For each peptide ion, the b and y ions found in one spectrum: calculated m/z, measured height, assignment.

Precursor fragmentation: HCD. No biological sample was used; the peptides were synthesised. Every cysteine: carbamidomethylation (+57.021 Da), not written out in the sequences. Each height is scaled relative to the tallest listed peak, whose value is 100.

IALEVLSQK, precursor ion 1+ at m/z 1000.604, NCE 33
147.113 13 y1
185.128 44 b2
275.171 15 y2
298.213 40 b3
362.203 88 y3
427.255 100 b4
475.287 75 y4
526.324 81 b5
574.356 40 y5
639.408 18 b6
703.398 17 y6
726.440 6 b7
816.483 16 y7
887.520 7 y8

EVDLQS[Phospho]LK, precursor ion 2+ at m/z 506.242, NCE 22
147.113 20 y1
229.118 31 b2
260.197 11 y2
334.673 10 y5++
344.145 4 b3
392.186 27 y6++
427.195 64 y3
441.720 5 y7++
555.254 51 y4
668.338 37 y5
783.365 100 y6
882.433 5 y7

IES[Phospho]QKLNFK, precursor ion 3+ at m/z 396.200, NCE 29
147.113 83 y1
243.134 14 b2
294.181 66 y2
408.224 75 y3
521.308 100 y4
649.403 42 y5

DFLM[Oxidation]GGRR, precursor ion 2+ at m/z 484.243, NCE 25
175.119 8 y1
263.103 12 b2
296.653 2 y5++
353.195 8 y6++
376.187 6 b3
426.729 100 y7++
445.263 5 y4
523.222 2 b4
592.298 4 y5
705.382 2 y6
793.366 5 b7

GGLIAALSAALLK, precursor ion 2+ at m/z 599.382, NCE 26
147.113 10 y1
228.134 46 b3
260.197 8 y2
341.218 26 b4
373.281 7 y3
412.255 20 b5
444.318 7 y4
483.293 31 b6
485.818 15 y10++
515.355 33 y5
542.360 2 y11++
596.377 19 b7
602.387 68 y6
683.409 12 b8
715.471 35 y7
754.446 3 b9
786.508 58 y8
825.483 3 b10
857.545 100 y9
938.567 3 b11
970.630 16 y10
1051.651 3 b12

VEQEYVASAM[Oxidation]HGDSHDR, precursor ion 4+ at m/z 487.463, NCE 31
175.119 24 y1
214.106 2 y3++
229.118 21 b2
257.622 6 y4++
290.146 5 y2
343.646 1 y6++
347.810 2 y9+++
357.177 15 b3
376.821 7 y10+++
400.500 7 y11+++
412.176 36 y7++
427.205 2 y3
433.523 1 y12+++
485.693 15 y8++
486.219 30 b4
514.237 23 y4
521.212 21 y9++
564.728 63 y10++
600.247 100 y11++
629.264 7 y5
631.280 5 b11++
649.283 18 b5
649.781 20 y12++
686.285 42 y6
731.312 9 y13++
748.351 3 b6
795.834 3 y14++
823.344 25 y7
970.380 2 y8
1041.417 1 y9

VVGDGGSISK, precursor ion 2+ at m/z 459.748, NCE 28
199.144 26 b2
234.145 2 y2
256.166 2 b3
410.214 3 y9++
548.304 7 y6
663.331 6 y7
720.352 100 y8
819.421 12 y9

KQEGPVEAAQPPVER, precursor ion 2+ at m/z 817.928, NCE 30
175.119 13 y1
257.161 12 b2
304.162 4 y2
386.203 23 b3
403.230 1 y3
443.225 8 b4
500.283 8 y4
596.820 2 y11++
597.336 100 y5
625.330 2 y12++
639.346 9 b6
689.852 2 y13++
725.394 17 y6
753.881 10 y14++
768.389 10 b7
796.431 25 y7
839.426 6 b8
867.468 36 y8
910.463 9 b9
996.511 29 y9
1038.521 29 b10
1095.579 4 y10
1135.574 2 b11
1192.632 26 y11
1249.654 40 y12
1378.696 27 y13
1506.755 2 y14